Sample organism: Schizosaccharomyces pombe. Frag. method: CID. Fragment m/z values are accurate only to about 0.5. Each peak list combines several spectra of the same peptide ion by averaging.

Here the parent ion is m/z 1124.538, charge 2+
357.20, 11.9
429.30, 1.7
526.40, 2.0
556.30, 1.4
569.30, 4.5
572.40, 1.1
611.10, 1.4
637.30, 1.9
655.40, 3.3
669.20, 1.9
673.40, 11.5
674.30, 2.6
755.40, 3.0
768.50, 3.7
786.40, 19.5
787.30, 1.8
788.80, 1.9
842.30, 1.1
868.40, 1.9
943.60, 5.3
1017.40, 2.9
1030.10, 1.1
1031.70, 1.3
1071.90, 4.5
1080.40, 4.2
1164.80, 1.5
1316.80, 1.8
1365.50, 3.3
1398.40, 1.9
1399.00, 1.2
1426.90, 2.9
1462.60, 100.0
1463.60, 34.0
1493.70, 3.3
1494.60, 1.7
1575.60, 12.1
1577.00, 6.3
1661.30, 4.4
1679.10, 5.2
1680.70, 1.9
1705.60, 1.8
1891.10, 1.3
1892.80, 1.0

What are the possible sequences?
{"DVTDLEIPSTM(ox)STSWPDPIK": "confident"}

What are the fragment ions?
357.20: y3
569.30: y5
655.40: b6-18
673.40: b6
674.30: b6 isotope
755.40: y6
768.50: b7-18
786.40: b7
787.30: b7 isotope
943.60: y8
1017.40: y18^2
1365.50: y12
1462.60: y13
1463.60: y13 isotope
1493.70: b14
1494.60: b14 isotope
1575.60: y14

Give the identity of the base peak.
m/z 1462.60 is labelled y13, which refers to the last 13 residues (PSTMSTSWPDPIK), charge 1+.